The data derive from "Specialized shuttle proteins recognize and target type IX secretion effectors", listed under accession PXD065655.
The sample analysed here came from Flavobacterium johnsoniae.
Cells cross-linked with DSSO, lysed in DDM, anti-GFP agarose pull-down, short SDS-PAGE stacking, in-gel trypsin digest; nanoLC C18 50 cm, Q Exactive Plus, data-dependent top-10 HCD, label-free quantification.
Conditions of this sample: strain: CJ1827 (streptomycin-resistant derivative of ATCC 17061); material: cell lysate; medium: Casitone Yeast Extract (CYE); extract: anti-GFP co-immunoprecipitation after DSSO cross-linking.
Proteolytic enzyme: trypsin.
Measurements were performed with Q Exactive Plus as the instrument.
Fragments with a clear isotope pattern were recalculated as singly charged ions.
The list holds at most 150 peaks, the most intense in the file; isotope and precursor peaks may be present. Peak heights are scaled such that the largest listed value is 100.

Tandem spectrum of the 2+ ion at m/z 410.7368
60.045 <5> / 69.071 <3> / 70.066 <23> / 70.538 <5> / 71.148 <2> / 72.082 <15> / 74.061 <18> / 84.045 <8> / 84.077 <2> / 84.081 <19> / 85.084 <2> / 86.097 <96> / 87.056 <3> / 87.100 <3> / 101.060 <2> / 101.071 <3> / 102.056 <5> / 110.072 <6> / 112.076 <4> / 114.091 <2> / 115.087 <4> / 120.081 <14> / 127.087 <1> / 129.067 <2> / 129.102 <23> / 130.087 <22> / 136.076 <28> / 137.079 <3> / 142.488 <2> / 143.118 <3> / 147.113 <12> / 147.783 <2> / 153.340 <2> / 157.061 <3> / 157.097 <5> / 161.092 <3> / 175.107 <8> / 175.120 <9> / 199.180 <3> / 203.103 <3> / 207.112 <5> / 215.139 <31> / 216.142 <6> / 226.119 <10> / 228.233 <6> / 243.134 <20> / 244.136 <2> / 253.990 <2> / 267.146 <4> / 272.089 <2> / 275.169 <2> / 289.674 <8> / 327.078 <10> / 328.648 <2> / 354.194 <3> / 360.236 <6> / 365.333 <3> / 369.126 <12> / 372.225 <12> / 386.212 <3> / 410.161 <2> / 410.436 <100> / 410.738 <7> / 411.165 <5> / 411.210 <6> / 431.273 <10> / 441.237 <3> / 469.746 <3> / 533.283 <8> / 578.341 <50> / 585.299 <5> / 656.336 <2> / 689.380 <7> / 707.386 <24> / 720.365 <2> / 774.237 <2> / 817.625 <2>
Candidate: IEFAGKR
How sure: almost certain, 98%
Modifications: none; Monoisotopic mass: 819.4603 Da; Cleavages seen: 5 of 6; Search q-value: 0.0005; Order taken from the database: G5-K6
Fragment ions: imm(E-H2O) (84.045), imm(K-NH3) (84.081), imm(K-NH3) iso1 (85.084), imm(L/I) (86.097), imm(L/I) iso1 (87.100), int AG-CO (101.071), imm(E) (102.056), imm(F) (120.081), int AG (129.067), y1+ (175.120), a2+ (215.139), a2+ iso1 (216.142), b2+ (243.134), b2+ iso1 (244.136), y5++ (289.674), y6++ (354.194), y3+ (360.236), prec++ (410.738), y4+ (431.273), y5+ (578.341), y6-H2O+ (689.380), y6+ (707.386)